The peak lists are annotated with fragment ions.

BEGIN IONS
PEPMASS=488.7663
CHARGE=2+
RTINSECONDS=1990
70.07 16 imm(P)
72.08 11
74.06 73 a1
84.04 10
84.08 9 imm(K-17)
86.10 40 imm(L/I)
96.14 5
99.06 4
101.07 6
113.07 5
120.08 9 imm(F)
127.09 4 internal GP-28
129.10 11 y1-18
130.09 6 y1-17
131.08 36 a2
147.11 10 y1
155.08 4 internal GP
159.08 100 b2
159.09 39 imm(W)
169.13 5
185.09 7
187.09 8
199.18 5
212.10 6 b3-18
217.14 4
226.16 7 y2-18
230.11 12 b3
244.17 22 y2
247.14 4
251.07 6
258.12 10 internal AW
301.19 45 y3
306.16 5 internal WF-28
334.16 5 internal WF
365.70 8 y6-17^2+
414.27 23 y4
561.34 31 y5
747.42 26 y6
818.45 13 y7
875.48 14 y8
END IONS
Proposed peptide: TGAWFLGPK, probability 0.99
Elemental formula: C48H69N11O11
Calculated mass: 975.5178 Da
Share of listed intensity explained: 88%
Measured neutral mass: 975.518 Da
Residues whose order the peaks leave open: none

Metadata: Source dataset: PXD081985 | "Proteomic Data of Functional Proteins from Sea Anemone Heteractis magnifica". Experimental condition: organism: Heteractis magnifica; material: tentacle tissue. Cleaved with trypsin. Setup: Q Exactive, HCD.